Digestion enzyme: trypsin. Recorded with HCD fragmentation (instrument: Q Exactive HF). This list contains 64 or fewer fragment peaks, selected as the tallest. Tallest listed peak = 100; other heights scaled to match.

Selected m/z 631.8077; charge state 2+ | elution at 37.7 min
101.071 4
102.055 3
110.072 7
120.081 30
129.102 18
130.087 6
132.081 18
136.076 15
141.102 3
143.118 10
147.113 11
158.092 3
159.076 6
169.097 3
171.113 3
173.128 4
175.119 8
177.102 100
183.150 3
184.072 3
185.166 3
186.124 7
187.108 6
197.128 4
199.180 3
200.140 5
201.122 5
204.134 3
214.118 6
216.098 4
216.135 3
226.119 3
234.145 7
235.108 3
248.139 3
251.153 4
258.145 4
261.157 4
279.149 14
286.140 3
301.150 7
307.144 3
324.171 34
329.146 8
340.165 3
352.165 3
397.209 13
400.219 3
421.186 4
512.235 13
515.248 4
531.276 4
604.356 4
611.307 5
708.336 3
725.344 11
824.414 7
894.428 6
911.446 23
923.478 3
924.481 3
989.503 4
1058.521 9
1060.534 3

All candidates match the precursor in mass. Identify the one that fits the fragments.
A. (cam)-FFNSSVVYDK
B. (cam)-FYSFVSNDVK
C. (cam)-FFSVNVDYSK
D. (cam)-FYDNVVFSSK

Option C, (cam)-FFSVNVDYSK. Matched b and y ions per candidate: 4 for A, 2 for B, 10 for C and 3 for D.

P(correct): 0.85
Peak identities: 120.081: Imm-F, 129.102: y1-H2O, 130.087: y1-NH3, 136.076: Imm-Y, 147.113: y1, 169.097: int SV-H2O, 177.102: a1, 186.124: int VN-CO, 187.108: int SV, 214.118: int VN, 216.135: y2-H2O, 234.145: y2, 235.108: int FS, 301.150: int SVN, 324.171: a2, 329.146: int NVD, 352.165: b2, 397.209: y3, 400.219: int SVNV, 421.186: b3-H2O, 512.235: y4, 611.307: y5, 725.344: y6, 824.414: y7, 894.428: y8-NH3, 911.446: y8, 1058.521: y9